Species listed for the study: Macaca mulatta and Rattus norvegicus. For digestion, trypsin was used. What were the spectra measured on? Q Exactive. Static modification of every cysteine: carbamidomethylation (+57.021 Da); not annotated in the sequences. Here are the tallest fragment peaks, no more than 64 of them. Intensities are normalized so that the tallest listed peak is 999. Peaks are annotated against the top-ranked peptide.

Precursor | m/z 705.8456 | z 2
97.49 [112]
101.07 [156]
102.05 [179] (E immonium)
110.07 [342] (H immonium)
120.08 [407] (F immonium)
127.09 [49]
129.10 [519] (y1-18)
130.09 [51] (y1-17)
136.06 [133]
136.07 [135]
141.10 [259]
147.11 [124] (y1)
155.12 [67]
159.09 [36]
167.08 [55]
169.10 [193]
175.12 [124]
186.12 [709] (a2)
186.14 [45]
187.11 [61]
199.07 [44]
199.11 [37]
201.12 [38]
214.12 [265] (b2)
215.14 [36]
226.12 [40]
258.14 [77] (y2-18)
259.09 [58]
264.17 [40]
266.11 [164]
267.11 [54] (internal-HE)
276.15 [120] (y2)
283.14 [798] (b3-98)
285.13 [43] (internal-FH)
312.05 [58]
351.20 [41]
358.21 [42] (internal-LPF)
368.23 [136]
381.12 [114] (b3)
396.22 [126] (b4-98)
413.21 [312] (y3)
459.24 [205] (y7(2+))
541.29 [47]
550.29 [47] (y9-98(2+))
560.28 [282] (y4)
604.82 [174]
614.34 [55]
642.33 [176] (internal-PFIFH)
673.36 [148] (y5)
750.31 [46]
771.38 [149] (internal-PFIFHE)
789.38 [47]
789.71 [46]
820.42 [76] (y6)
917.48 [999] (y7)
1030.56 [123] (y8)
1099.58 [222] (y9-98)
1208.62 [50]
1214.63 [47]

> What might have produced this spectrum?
{"NVS(+79.97)LPFIFHEK": 0.99}

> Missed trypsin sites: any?
No, none.

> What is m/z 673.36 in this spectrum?
Peak m/z 673.36 -> y5: the last 5 residues (IFHEK), charge 1+.

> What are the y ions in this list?
y1, y2, y3, y4, y5, y6, y7 and y8.

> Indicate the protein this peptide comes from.
Cationic amino acid transporter 2 (SLC7A2, H9F6F3, Macaca mulatta), residues 649 to 659; it is shared, with other genes numbering 1.